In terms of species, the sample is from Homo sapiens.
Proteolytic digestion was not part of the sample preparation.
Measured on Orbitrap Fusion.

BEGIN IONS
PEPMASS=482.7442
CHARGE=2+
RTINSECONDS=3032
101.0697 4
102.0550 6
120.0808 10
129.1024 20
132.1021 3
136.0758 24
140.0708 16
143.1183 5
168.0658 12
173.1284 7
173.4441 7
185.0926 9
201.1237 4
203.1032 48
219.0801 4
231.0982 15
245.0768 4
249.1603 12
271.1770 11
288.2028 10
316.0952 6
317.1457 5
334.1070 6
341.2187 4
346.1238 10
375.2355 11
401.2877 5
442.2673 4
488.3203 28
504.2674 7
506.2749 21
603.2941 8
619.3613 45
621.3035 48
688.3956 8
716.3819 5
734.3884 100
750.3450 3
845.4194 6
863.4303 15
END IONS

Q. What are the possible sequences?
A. TEDMSIRI 0.99

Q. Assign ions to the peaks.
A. 734.3884 [y6+], 203.1032 [a2+], 619.3613 [y5+], 488.3203 [y4+], 863.4303 [y7+], 231.0982 [b2+], 271.1770 [y2-NH3+], 346.1238 [b3+], 288.2028 [y2+], 173.1284 [internal SI-CO], 334.1070 [internal DMS], 102.0550 [E immonium], 845.4194 [y7-H2O+], 316.0952 [internal DMS-H2O], 401.2877 [y3+], 716.3819 [y6-H2O+], 201.1237 [internal SI], 219.0801 [internal MS], 245.0768 [internal ED], 132.1021 [y1+]